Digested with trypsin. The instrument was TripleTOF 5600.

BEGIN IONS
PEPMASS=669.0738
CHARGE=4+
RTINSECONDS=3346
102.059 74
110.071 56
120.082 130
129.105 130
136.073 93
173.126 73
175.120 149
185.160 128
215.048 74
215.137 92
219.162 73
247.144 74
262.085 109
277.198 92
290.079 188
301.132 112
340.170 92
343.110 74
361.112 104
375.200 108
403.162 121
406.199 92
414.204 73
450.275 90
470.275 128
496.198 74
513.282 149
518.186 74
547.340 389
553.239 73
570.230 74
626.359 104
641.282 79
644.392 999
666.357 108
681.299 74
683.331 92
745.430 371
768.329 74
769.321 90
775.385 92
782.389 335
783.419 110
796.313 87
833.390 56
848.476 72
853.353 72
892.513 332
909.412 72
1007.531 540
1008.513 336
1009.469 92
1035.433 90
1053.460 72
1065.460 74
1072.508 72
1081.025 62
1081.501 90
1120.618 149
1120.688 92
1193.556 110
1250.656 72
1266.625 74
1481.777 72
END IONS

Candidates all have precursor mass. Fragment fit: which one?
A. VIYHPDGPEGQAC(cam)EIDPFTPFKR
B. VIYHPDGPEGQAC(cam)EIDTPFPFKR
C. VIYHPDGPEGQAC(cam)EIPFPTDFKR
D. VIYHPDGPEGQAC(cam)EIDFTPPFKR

(D)

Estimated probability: 0.99
Ion assignments: 644.392 (y5), 1007.531 (y8), 547.340 (y4), 745.430 (y6), 782.389 (b7), 892.513 (y7), 290.079 (internal C(cam)E), 1120.618 (y9), 175.120 (y1), 513.282 (b4), 120.082 (Imm-F), 470.275 (internal PPFK), 301.132 (internal YH), 1193.556 (b11), 262.085 (internal C(cam)E-CO), 450.275 (y3), 768.329 (b14-H2O++), 1072.508 (y19-NH3++), 1081.025 (y19++), 833.390 (y14++), 110.071 (Imm-H)